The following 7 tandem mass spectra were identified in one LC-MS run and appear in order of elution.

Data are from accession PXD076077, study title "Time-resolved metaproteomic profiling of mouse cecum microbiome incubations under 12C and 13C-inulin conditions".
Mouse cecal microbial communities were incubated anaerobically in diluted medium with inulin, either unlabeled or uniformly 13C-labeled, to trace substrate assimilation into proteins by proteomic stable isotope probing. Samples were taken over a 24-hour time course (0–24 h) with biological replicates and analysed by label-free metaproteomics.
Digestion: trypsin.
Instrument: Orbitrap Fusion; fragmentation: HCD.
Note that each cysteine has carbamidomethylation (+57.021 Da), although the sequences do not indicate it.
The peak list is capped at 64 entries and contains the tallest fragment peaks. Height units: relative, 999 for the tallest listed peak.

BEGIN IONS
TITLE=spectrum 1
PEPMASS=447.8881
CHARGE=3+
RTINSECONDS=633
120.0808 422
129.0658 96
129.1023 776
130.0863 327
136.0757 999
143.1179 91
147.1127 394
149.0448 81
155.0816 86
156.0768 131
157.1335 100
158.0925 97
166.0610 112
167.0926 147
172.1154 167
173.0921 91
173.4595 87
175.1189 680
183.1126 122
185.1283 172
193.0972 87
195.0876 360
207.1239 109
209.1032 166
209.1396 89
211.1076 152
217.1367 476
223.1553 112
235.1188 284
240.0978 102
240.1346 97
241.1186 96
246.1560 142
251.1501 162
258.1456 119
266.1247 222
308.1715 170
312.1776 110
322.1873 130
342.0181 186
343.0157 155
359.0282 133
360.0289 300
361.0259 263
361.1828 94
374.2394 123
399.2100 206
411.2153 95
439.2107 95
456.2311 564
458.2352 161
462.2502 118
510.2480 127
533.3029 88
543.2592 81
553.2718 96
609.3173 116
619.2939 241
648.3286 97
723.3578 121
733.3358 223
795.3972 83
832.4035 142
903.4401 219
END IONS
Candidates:
  MLGHAVNYGSHR (prob. 99%)
Molecular formula: C57H88N20O16S
Bonds covered: 8 of 11
Precursor neutral mass: 1340.642 Da
Order not fixed by the main ion series: M1-H4
Labelled peaks: 136.0757 imm. Y; 175.1189 y1; 456.2311 y4; 217.1367 a2; 619.2939 y5; 733.3358 y6; 266.1247 int. GHA; 903.4401 y8; 399.2100 y3; 308.1715 int. LGH; 832.4035 y7; 510.2480 b5; 723.3578 b7; 609.3173 b6; 312.1776 y2; 158.0925 y1-NH3; 439.2107 b4; 411.2153 a4

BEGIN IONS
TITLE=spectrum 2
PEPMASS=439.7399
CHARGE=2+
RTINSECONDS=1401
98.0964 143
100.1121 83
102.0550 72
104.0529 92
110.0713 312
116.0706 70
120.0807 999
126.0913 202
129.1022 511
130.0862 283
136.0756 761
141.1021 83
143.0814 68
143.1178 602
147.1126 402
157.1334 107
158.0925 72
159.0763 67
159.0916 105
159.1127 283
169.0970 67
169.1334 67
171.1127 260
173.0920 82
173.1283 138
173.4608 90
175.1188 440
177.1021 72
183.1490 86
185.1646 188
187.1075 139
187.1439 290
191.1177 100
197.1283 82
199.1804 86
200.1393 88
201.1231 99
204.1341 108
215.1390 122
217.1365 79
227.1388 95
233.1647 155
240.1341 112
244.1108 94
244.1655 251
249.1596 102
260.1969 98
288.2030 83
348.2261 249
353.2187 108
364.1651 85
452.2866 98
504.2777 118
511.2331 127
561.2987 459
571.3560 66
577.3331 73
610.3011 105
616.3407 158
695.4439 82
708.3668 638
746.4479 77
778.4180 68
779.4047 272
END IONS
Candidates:
  VAFGSIER (prob. 98%)
Molecular formula: C39H63N11O12
Bonds covered: 5 of 7
Precursor neutral mass: 877.465 Da
Order not fixed by the main ion series: S5-E7
Labelled peaks: 120.0807 imm. F; 708.3668 y6; 143.1178 a2; 561.2987 y5; 175.1188 y1; 779.4047 y7; 171.1127 b2; 504.2777 y4; 158.0925 y1-NH3; 102.0550 imm. E

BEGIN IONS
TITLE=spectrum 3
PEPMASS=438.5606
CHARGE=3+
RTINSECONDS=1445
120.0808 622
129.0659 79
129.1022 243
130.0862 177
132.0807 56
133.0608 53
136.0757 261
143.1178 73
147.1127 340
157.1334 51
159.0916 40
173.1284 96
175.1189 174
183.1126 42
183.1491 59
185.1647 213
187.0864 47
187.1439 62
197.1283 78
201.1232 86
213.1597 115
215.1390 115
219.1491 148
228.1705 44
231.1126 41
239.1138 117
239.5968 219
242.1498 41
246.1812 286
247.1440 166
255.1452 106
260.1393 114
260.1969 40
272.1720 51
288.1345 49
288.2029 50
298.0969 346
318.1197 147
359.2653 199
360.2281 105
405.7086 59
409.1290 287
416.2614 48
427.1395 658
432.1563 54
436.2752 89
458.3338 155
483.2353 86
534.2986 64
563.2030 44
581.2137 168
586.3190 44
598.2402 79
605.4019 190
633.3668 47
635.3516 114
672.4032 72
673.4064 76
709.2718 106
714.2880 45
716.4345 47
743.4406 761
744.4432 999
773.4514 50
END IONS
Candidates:
  HCEPGQFVIVK (prob. 99%)
Molecular formula: C59H92N16O16S
Bonds covered: 8 of 10
Precursor neutral mass: 1312.660 Da
Order not fixed by the main ion series: H1-C2, P4-G5
Labelled peaks: 427.1395 b3; 120.0808 imm. F; 298.0969 b2; 147.1127 y1; 409.1290 b3-H2O; 246.1812 y2; 129.1022 y1-H2O; 359.2653 y3; 605.4019 y5; 130.0862 y1-NH3; 581.2137 b5; 458.3338 y4; 709.2718 b6; 360.2281 int. FVI; 773.4514 y7-NH3; 716.4345 y6-NH3; 563.2030 b5-H2O; 228.1705 y2-H2O

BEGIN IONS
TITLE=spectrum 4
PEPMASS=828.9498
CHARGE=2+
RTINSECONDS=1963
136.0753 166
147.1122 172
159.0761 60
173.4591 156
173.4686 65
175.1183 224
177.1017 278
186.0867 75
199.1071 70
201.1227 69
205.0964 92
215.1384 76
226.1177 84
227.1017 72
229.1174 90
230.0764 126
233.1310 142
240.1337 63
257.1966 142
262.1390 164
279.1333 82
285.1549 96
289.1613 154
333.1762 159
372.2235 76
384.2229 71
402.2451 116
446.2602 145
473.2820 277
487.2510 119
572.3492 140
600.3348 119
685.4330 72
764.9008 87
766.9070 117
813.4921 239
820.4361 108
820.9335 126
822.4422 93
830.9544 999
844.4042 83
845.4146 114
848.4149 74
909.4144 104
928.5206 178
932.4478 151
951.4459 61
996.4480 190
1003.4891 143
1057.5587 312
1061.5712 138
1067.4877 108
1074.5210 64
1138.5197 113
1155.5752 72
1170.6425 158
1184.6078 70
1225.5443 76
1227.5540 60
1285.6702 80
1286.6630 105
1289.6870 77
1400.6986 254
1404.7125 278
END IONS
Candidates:
  KKDDIEDQLVAINR (prob. 99%)
Molecular formula: C70H121N21O25
Bonds covered: 13 of 13
Precursor neutral mass: 1655.885 Da
Order not fixed by the main ion series: none
Labelled peaks: 1057.5587 y9; 473.2820 y4; 1400.6986 y12; 813.4921 y7; 175.1183 y1; 928.5206 y8; 1170.6425 y10; 289.1613 y2; 257.1966 b2; 572.3492 y5; 820.9335 p-NH3^2+ 13C; 487.2510 b4; 600.3348 b5; 402.2451 y3; 820.4361 p-NH3^2+; 1286.6630 y11 13C; 764.9008 y13^2+; 844.4042 b7; 1285.6702 y11; 372.2235 b3; 685.4330 y6; 1184.6078 b10

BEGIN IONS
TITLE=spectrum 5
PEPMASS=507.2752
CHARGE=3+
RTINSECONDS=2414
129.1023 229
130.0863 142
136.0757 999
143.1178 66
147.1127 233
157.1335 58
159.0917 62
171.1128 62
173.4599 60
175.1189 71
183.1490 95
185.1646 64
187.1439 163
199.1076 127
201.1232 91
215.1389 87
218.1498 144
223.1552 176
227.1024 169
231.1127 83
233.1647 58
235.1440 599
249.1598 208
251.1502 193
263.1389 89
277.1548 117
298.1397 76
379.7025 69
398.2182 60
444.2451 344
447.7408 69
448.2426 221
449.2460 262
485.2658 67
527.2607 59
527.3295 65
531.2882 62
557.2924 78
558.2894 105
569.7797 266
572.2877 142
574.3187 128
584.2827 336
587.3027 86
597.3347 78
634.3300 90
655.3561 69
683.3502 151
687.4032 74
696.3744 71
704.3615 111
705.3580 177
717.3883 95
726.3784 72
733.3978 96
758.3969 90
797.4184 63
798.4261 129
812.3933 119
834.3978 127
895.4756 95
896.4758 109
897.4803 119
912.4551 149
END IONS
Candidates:
  KDVVDFVNNIQTK (prob. 90%)
Molecular formula: C67H110N18O22
Bonds covered: 4 of 12
Precursor neutral mass: 1518.804 Da
Order not fixed by the main ion series: K1-D5, N8-T12
Labelled peaks: 147.1127 y1; 129.1023 y1-H2O; 227.1024 b2-NH3; 130.0863 y1-NH3; 704.3615 b6; 717.3883 y6; 557.2924 b5

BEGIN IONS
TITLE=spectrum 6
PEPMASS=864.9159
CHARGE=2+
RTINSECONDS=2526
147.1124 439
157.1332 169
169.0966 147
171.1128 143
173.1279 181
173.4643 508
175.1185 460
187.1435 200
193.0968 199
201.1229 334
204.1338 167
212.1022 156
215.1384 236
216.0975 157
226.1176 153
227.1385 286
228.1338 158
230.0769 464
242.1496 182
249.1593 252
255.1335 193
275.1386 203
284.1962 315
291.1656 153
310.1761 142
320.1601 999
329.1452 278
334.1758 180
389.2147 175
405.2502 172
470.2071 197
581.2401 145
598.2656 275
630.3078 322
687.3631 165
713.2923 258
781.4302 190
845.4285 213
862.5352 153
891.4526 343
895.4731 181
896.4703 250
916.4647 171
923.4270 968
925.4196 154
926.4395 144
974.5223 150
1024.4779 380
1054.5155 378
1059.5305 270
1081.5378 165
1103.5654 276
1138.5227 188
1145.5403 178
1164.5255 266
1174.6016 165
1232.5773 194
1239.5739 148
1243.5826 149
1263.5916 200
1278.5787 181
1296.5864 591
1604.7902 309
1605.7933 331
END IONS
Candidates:
  VGYLGTNTPIDQCYK (prob. 99%)
Molecular formula: C76H117N19O25S
Bonds covered: 11 of 14
Precursor neutral mass: 1727.817 Da
Order not fixed by the main ion series: V1-Y3, P9-I10
Labelled peaks: 320.1601 b3; 923.4270 y7; 1296.5864 y11; 147.1124 y1; 1024.4779 y8; 598.2656 y4; 713.2923 y5; 470.2071 y3; 1138.5227 y9; 1278.5787 y11-H2O; 334.1758 int. GYL; 1239.5739 y10; 581.2401 y4-NH3; 310.1761 y2

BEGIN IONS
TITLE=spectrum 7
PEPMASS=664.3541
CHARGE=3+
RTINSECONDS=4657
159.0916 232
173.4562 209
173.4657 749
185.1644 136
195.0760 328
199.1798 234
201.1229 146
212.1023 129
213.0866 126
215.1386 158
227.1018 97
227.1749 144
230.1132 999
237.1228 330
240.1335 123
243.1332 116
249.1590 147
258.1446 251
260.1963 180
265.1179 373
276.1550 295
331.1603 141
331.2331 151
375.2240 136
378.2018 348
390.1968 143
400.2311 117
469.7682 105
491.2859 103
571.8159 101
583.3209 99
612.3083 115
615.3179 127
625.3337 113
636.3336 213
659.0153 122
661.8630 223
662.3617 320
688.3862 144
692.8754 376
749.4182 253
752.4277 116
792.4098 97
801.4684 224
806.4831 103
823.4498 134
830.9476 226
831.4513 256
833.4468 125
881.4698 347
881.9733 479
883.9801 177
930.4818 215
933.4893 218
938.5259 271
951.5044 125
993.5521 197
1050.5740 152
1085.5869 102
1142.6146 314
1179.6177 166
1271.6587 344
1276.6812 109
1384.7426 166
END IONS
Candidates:
  TQTYLIEGFHLVEEALK (prob. 99%)
Molecular formula: C92H143N21O28
Bonds covered: 12 of 16
Precursor neutral mass: 1990.040 Da
Order not fixed by the main ion series: T1-Q2, V12-E14, L16-K17
Labelled peaks: 230.1132 b2; 881.9733 y15^2+ 13C; 692.8754 y12^2+; 378.2018 int. TYL; 881.4698 y15^2+; 1271.6587 y11; 1142.6146 y10; 938.5259 y8; 831.4513 y14^2+ 13C; 749.4182 y13^2+; 830.9476 y14^2+; 801.4684 y7; 636.3336 y11^2+; 260.1963 y2; 1384.7426 y12; 331.2331 y3; 688.3862 y6; 331.1603 b3; 212.1023 b2-H2O; 213.0866 b2-NH3; 469.7682 y8^2+; 491.2859 int. TYLI; 1085.5869 y9; 571.8159 y10^2+